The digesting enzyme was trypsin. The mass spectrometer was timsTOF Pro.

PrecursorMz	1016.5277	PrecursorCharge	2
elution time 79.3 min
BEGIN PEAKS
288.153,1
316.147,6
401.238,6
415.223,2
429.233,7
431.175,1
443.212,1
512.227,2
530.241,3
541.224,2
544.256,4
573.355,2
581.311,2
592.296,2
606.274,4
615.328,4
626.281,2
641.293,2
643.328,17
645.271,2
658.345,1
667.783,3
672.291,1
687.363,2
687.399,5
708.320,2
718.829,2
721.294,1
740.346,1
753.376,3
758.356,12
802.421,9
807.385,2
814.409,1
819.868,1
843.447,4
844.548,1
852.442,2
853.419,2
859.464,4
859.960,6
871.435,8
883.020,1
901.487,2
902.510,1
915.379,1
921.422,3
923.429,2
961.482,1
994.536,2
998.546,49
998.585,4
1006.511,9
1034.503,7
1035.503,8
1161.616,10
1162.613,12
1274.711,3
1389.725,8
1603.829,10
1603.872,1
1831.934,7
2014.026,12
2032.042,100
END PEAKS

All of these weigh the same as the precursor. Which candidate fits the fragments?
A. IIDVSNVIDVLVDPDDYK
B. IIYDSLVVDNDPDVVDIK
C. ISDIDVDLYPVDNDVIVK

Candidate C. Ion types: b and y; matched: 0 for A, 2 for B and 18 for C.

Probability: 99%
Fragment ions: 288.15 a3, 316.15 b3, 401.24 a4, 429.23 b4, 431.18 internal SDID, 443.21 internal DIDV, 541.22 internal PVDND, 544.26 b5, 573.36 y5, 581.31 y10++, 643.33 b6, 687.40 y6, 740.35 b7-H2O, 758.36 b7, 802.42 y7, 843.45 a8, 853.42 b8-H2O, 871.44 b8, 901.49 y8, 998.55 y9, 1006.51 a9, 1034.50 b9, 1035.50 b9 isotope, 1161.62 y10, 1162.61 y10 isotope, 1274.71 y11, 1389.73 y12, 1603.83 y14, 1831.93 y16, 2032.04 precursor